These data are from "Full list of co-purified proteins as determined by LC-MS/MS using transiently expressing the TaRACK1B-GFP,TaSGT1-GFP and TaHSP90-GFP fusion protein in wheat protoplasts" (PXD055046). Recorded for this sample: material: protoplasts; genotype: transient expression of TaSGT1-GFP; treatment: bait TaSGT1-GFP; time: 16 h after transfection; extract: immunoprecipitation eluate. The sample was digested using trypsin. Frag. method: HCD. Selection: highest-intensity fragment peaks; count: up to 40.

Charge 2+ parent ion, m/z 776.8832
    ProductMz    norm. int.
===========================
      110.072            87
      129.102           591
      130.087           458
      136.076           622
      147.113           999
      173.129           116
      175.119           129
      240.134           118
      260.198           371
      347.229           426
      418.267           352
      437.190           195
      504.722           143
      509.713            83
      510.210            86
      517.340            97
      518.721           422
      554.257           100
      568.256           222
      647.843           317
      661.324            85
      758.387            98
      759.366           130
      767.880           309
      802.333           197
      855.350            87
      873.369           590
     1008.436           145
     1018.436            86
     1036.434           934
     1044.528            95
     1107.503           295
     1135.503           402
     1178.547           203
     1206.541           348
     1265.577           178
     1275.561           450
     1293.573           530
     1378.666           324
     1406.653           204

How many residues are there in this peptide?
Residues: 14.

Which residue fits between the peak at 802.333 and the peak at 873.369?
Gap of 71.036 observed, consistent with residue mass 71.037 for alanine (A).

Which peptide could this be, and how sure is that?
- EESRGNEAYVASIK - high, 99%

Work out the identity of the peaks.
m/z 147.113: y1 +K
m/z 260.198: y2 +I
m/z 347.229: y3 +S
m/z 418.267: y4 +A
m/z 517.340: y5 +V
m/z 647.843: y12²⁺
m/z 802.333: b7
m/z 873.369: b8 +A
m/z 437.190: b8²⁺
m/z 1036.434: b9 +Y
m/z 518.721: b9²⁺
m/z 1135.503: b10 +V
m/z 568.256: b10²⁺
m/z 1206.541: b11 +A
m/z 1293.573: b12 +S
m/z 1406.653: b13 +I
m/z 129.102: y1-H2O
m/z 130.087: y1-NH3
m/z 509.713: b9-H2O²⁺
m/z 510.210: b9-NH3²⁺
m/z 1275.561: b12-H2O
m/z 1008.436: a9
m/z 1107.503: a10
m/z 1178.547: a11
m/z 1265.577: a12
m/z 1378.666: a13
m/z 767.880: precursor-H2O²⁺
m/z 136.076: imm. Y